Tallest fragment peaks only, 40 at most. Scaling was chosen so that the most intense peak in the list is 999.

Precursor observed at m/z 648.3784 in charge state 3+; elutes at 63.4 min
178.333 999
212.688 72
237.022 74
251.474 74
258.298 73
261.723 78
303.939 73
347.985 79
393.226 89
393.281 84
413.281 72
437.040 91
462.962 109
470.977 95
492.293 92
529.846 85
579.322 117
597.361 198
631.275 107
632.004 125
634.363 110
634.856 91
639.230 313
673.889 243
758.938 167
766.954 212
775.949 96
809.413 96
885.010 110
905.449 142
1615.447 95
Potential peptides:
#1 ALELGIPLTIITESVFAR 0.90
Formula: C90H151N21O26; Theoretical neutral mass: 1942.1139 Da; Precursor error: -0.3 ppm; Explained intensity: 23%; Cleavages seen: 6 of 17; Protein's organism: Staphylococcus aureus; Measured neutral mass: 1942.113 Da; Termini: one end was not made by the enzyme; Stretches of unproven order: A1-L4, G5-I6, P7-I11, T12-E13, F16-R18
Fragment matches: 393.226 -> y3, 492.293 -> y4, 579.322 -> y5, 597.361 -> b6, 673.889 -> y12^2, 758.938 -> y14^2, 809.413 -> y7

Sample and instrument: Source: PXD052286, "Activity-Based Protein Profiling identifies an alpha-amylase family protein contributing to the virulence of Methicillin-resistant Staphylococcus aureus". The analysed material came from Staphylococcus aureus. The sample: strain: USA300 JE2; material: cells; medium: tryptic soy agar with 100 mM MgCl2; time: 24 h growth; extract: streptavidin enrichment of probe-labelled proteins. Proteolysis was carried out with trypsin. Fragment spectra were generated by CID and measured on LTQ Orbitrap.